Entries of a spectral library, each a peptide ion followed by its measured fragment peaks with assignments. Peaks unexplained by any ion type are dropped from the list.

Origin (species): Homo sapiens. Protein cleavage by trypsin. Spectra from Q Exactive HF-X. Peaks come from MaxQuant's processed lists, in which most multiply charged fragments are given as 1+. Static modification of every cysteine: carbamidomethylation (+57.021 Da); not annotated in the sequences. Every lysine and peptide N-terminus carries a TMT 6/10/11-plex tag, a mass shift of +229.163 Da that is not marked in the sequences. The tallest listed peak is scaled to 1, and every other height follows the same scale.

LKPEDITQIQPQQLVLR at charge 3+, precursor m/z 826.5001
101.071 0.11 [immonium Q]
175.120 0.31 [y1]
230.171 0.80 [cleaved tag]
288.204 0.11 [y2]
343.255 0.08 [b1]
354.178 0.12 [int QPQ]
672.520 0.09 [a2]
700.515 0.21 [b2]
853.529 0.22 [y7]
1041.638 1.00 [b5]
1154.723 0.15 [b6]
1237.761 0.13 [b7-H2O]
1255.768 0.19 [b7]
How sure: 99%

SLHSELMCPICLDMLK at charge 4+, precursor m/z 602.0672
104.053 0.09 [immonium M]
133.043 0.29 [immonium C(cam)]
230.171 0.30 [cleaved tag]
371.176 0.07 [int CPI]
376.277 0.70 [y1]
389.150 0.12 [int CLD]
430.288 0.07 [b2]
489.361 0.51 [y2]
567.347 0.15 [b3]
620.402 0.18 [y3]
654.380 0.14 [b4]
735.430 0.16 [y4]
755.428 0.08 [a5]
765.412 0.17 [b5-H2O]
783.422 0.70 [b5]
848.514 0.08 [y5]
868.511 0.16 [a6]
878.496 0.09 [b6-H2O]
896.507 1.00 [b6]
999.553 0.06 [a7]
1008.544 0.06 [y6]
1027.547 0.35 [b7]
1159.583 0.16 [a8]
1187.578 0.28 [b8]
How sure: 99%

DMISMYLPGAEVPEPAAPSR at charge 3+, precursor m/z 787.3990
104.053 0.12 [immonium M]
136.076 0.74 [immonium Y]
155.082 0.33 [int PG]
169.098 0.08 [int PA]
175.119 0.17 [y1]
199.108 0.13 [int PE-CO]
226.119 0.42 [int PGA]
227.103 0.18 [int PE]
230.171 0.58 [cleaved tag]
240.135 0.10 [int PAA]
258.109 0.09 [int GAE]
327.168 0.18 [int AAPS]
342.178 0.18 [y3-NH3]
345.198 0.14 [b1]
355.162 0.63 [int PGAE]
359.204 0.17 [y3]
430.242 0.08 [y4]
454.231 0.10 [int PGAEV]
466.232 0.10 [int PEPAA]
476.239 0.21 [b2]
581.305 0.08 [y6-NH3]
589.323 0.22 [b3]
598.332 0.76 [y6]
658.345 0.20 [b4-H2O]
676.355 0.50 [b4]
779.401 0.13 [a5]
789.384 0.23 [b5-H2O]
807.396 0.73 [b5]
824.429 1.00 [y8]
923.497 0.13 [y9]
942.465 0.17 [a6]
970.460 0.67 [b6]
1083.545 0.26 [b7]
1277.651 0.29 [y13]
How sure: 99%

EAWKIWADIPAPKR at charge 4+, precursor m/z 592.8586
159.092 0.10 [immonium W]
175.119 0.10 [y1]
230.171 0.29 [cleaved tag]
331.219 0.04 [a1]
359.214 0.07 [b1]
430.251 0.06 [b2]
487.298 0.07 [b4^2]
612.405 0.12 [y3-NH3]
629.431 0.06 [y3]
780.495 0.08 [y5-NH3]
797.521 0.33 [y5]
910.606 1.00 [y6]
1058.679 0.06 [a5]
1086.675 0.15 [b5]
1096.670 0.03 [y8]
1244.755 0.04 [a6]
1272.753 0.07 [b6]
1282.747 0.05 [y9]
1343.791 0.05 [b7]
1458.819 0.65 [b8]
1571.901 0.03 [b9]
How sure: 99%